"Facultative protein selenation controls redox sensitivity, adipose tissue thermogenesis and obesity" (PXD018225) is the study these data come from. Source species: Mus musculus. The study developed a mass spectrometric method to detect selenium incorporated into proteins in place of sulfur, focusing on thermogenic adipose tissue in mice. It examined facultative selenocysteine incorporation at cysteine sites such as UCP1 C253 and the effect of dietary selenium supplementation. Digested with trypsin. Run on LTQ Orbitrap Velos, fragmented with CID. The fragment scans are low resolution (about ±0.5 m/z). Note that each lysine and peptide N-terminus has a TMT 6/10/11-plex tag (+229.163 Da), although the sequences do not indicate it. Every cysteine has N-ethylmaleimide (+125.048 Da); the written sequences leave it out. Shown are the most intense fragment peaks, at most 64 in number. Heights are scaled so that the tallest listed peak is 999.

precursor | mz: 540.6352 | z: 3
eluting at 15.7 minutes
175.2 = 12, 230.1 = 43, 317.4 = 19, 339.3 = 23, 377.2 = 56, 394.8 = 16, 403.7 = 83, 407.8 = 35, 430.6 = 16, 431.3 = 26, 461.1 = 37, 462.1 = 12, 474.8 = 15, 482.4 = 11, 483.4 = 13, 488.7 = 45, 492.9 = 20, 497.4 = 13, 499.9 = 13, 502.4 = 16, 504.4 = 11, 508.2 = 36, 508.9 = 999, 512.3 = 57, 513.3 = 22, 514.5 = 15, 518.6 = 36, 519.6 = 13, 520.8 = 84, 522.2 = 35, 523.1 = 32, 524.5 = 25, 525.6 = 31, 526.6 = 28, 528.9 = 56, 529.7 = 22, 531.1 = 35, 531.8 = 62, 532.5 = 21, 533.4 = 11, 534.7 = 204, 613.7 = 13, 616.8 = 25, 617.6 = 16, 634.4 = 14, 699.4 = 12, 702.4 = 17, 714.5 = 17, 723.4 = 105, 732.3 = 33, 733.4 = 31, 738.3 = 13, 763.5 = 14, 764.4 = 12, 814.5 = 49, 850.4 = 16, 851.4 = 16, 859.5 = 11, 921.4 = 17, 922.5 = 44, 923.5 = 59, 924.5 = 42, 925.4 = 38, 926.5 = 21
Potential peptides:
#1 RLAEDEAFQRR: 99%
Formula: C66[13C]4H115N22[15N]O21
Matched intensity: 17%
Bond coverage: 3 of 10
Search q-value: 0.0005
From protein: Plectin (Plec, Q9QXS1)
Location: 2013-2023
Taxon: Mus musculus
Neutral mass: 1618.884 Da
Order not fixed by the main ion series: R1-D5, A7-R10
Peaks accounted for: y5 2+ = 339.3; y6 2+ = 403.7; b5 2+ = 407.8; parent-H2O 3+ = 534.7; b10 2+ = 723.4; b5 = 814.5